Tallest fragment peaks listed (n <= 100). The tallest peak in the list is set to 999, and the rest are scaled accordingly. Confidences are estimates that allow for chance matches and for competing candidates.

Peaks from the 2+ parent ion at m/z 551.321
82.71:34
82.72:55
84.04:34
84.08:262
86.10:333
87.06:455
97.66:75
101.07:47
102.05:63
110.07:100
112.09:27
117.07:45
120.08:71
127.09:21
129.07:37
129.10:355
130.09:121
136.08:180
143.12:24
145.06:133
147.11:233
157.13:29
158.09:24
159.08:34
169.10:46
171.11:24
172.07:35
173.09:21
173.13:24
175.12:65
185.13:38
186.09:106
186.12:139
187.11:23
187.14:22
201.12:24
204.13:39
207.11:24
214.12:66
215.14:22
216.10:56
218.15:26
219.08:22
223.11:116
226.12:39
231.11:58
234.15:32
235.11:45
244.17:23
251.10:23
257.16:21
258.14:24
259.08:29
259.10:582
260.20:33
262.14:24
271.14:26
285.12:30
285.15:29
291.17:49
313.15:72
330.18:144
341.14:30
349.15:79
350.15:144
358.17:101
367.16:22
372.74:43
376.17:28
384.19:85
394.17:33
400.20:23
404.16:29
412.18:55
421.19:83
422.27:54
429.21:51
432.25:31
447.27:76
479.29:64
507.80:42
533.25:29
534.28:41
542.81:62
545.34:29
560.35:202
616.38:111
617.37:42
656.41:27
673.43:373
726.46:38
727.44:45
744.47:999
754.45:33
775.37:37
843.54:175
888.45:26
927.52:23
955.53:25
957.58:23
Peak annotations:
  84.08 K-NH3 immonium
  86.10 L/I immonium
  87.06 N immonium
  112.09 R-NH3 immonium
  117.07 a2
  129.10 y1-H2O
  130.09 y1-NH3
  143.12 int. VA-CO
  145.06 b2
  147.11 y1
  157.13 int. AL-CO
  171.11 int. VA
  172.07 int. GN
  185.13 int. AL
  186.12 int. NV-CO
  214.12 int. NV
  231.11 a3
  234.15 y2
  259.10 b3
  271.14 int. GNV
  285.15 int. NVA
  291.17 y3
  330.18 a4
  341.14 b4-NH3
  358.17 b4
  372.74 y7++
  412.18 b5-NH3
  422.27 y8++
  429.21 b5
  447.27 y4
  479.29 y9++
  507.80 y10++
  542.81 parent-NH3++
  560.35 y5
  656.41 y6-NH3
  673.43 y6
  726.46 y7-H2O
  727.44 y7-NH3
  744.47 y7
  843.54 y8
  955.53 b10
  957.58 y9
Putative IDs: {"SGNVALLRGSK": 0.99}
Mods: none; Formula: C46H84N16O15; Intensity explained: 68%; Bonds covered: 10 of 10; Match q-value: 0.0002; Neutral mass: 1100.627 Da

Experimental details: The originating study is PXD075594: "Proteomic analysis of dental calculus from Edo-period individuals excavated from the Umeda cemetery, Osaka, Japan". Sample conditions: organism: Homo sapiens; material: dental calculus (archaeological). Digestion enzyme: trypsin. Peptides were fragmented with HCD and the spectra were recorded on Q Exactive Plus.